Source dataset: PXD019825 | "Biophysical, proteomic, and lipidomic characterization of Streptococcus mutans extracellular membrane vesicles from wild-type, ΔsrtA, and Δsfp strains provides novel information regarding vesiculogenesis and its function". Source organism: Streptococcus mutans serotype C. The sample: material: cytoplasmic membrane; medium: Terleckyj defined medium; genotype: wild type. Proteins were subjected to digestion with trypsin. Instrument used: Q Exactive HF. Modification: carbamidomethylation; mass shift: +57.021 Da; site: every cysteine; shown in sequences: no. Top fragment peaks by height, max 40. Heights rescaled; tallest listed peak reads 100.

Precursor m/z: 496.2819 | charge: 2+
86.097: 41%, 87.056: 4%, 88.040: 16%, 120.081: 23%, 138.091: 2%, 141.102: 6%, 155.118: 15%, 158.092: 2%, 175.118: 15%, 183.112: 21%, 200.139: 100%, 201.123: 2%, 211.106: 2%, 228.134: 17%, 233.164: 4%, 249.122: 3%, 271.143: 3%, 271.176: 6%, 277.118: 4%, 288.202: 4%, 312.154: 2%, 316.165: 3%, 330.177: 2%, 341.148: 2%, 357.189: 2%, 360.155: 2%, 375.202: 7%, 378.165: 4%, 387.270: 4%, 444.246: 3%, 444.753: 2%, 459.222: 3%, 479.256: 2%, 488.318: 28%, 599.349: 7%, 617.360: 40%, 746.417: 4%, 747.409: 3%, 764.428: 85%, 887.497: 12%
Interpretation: NLFETVIR (confidence 0.99)
Formula: C45H74N12O13
Precursor mass error: -0.6 ppm
Intensity explained: 84%
Bond coverage: 6 of 7
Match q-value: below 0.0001
Protein: Glucose-6-phosphate isomerase (pgi, Q9X670)
Position in protein: 324-331
Protein's organism: Streptococcus mutans
Observed mass: 990.549 Da
Labelled peaks: 175.118 y1+ | 288.202 y2+ | 387.270 y3+ | 488.318 y4+ | 617.360 y5+ | 764.428 y6+ | 228.134 b2+ | 375.202 b3+ | 158.092 y1-NH3+ | 271.176 y2-NH3+ | 599.349 y5-H2O+ | 746.417 y6-H2O+ | 747.409 y6-NH3+ | 211.106 b2-NH3+ | 357.189 b3-H2O+ | 87.056 a1+ | 200.139 a2+ | 183.112 int TV-H2O | 201.123 int TV | 249.122 int FE-CO | 277.118 int FE | 360.155 int FET-H2O | 378.165 int FET | 86.097 L/I immonium | 120.081 F immonium